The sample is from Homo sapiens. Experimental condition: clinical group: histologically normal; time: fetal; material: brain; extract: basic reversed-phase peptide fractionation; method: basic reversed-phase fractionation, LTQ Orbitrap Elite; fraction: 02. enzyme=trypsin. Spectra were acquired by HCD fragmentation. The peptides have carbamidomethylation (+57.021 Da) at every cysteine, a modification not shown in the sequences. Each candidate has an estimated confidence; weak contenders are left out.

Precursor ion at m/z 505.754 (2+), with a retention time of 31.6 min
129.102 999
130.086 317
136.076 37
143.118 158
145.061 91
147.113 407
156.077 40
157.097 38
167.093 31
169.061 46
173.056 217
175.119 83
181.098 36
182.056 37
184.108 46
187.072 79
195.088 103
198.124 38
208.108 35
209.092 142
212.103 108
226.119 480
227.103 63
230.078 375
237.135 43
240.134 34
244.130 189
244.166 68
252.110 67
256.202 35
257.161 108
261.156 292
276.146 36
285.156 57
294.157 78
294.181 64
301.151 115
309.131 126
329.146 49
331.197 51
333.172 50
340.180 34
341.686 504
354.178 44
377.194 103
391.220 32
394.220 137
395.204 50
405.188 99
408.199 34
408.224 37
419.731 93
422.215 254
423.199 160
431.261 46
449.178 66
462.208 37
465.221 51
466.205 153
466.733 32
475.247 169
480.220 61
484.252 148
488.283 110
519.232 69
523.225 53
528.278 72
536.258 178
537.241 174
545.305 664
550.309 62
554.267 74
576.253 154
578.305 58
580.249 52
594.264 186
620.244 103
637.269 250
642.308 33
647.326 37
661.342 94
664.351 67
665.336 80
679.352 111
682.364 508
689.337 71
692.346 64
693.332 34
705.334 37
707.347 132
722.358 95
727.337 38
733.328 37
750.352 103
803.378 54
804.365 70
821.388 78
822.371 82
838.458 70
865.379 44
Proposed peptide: (+43.01)-EGVHGGGLNK (very high, 99%)
Formula: C41H67N15O15 | Matched intensity: 54% | Backbone bonds with an ion: 9 of 9 | Protein: Profilin-2 (PFN2, P35080) | Order not shown by the fragments: none
Peak assignments:
y1+ 147.113
y2+ 261.156
y4+ 431.261
y5+ 488.283
y6+ 545.305
y7+ 682.364
y7++ 341.686
y8++ 391.220
y9+ 838.458
y9++ 419.731
b1+ 173.056
b2+ 230.078
b3+ 329.146
b4+ 466.205
b5+ 523.225
b6+ 580.249
b7+ 637.269
b8+ 750.352
y1-H2O+ 129.102
y1-NH3+ 130.086
y2-NH3+ 244.130
y6-NH3+ 528.278
y7-NH3+ 665.336
y7-NH3++ 333.172
a1+ 145.061
a3+ 301.151
a8+ 722.358
internal-GV 157.097
internal-HG-CO 167.093
internal-HG 195.088
internal-VH 237.135
internal-HGG 252.110
internal-GLN 285.156
internal-GVH 294.157
internal-HGGG 309.131